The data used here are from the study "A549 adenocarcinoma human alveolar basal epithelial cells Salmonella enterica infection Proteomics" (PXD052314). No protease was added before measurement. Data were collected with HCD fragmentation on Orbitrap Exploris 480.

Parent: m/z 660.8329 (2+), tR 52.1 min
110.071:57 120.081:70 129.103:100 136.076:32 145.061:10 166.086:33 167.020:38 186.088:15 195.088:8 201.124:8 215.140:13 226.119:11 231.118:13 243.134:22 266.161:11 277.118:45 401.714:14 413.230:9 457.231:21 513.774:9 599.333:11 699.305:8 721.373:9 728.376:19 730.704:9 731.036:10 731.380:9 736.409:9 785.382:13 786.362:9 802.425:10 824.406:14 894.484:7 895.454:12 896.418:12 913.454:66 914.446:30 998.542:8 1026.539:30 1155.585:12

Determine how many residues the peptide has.
11 residues in total.

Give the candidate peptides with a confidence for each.
KHFSVEGQLEF
Conf.: 0.99

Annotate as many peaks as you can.
y1 = 166.086 | b2 = 266.161 | b3 = 413.230 | b5 = 599.333 | b6 = 728.376 | b8 = 913.454 | b8++ = 457.231 | b9 = 1026.539 | b9++ = 513.774 | b10 = 1155.585 | y2-H2O = 277.118 | b8-H2O = 895.454 | a9 = 998.542 | internal-GQ = 186.088 | internal-LE-CO = 215.140 | internal-LE = 243.134 | imm(H) = 110.071 | imm(F) = 120.081

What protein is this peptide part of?
Heat shock protein HSP 90-alpha A2 (HSP90AA2P, Q14568, Homo sapiens), residues 326 to 336; number of other genes with the same peptide: 4.